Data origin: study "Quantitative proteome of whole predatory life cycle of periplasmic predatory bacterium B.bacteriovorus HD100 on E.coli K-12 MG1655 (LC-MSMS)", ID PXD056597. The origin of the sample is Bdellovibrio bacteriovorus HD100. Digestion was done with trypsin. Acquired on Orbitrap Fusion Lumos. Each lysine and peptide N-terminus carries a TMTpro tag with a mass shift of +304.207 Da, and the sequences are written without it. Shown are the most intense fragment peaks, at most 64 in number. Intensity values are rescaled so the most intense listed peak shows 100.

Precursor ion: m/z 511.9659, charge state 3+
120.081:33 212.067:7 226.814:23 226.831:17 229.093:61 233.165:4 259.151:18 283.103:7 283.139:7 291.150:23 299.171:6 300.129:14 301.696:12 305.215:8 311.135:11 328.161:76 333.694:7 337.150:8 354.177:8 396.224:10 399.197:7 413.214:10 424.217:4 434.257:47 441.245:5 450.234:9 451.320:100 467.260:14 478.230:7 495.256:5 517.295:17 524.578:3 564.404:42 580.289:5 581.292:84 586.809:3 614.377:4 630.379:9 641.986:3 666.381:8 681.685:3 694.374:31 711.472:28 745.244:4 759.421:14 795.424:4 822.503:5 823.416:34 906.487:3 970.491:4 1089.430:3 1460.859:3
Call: EM(ox)IEFLK [0.99]
Mods: oxidation on M2
Chemical formula: C58[13C]14H118N10[15N]4O19S
Calculated monoisotopic mass: 1532.8769 Da
Share of listed intensity explained: 53%
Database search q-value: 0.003
Protein: ATP synthase subunit alpha (atpA, Q6MGM5)
Residues: 461-467
Organism: Bdellovibrio bacteriovorus
Neutral mass: 1532.876 Da
Residues whose order the peaks leave open: none
Peaks accounted for:
120.081,immonium F
305.215,intact tag
434.257,b1
451.320,y1
517.295,b2-CH4SO
564.404,y2
581.292,b2
630.379,b3-CH4SO
666.381,a3
694.374,b3
711.472,y3
759.421,b4-CH4SO
795.424,a4
822.503,y4-H2O
823.416,b4
906.487,b5-CH4SO
970.491,b5